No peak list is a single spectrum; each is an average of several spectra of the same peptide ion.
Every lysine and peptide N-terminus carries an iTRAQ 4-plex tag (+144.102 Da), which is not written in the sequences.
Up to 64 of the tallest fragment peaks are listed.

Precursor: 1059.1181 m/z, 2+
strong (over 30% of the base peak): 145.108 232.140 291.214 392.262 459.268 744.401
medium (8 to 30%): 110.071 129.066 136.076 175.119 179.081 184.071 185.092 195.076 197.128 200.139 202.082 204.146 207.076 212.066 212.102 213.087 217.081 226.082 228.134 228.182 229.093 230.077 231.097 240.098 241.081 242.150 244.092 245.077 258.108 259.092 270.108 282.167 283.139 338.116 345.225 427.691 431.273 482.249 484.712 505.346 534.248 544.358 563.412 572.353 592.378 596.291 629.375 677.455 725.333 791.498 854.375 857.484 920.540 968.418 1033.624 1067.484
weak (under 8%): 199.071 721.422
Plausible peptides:
1. SLNLGDIQVLENNKK, probability 99%
Theoretical neutral mass: 2116.2217 Da; Explained intensity: 41%; Bond coverage: 13 of 14; Order not fixed by the main ion series: Q8-V9
Assigned peaks: y1 (291.214); b3 (459.268); cleaved tag (145.108); b6 (744.401); b1 (232.140); y2 (563.412); b4 (572.353); y4 (791.498); b2 (345.225); y6 (1033.624); y3 (677.455); a4 (544.358); a3 (431.273); y5 (920.540); a1 (204.146); b7 (857.484); b5 (629.375)

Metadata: Organism of origin: Plasmodium falciparum. MS/MS fragmentation: HCD.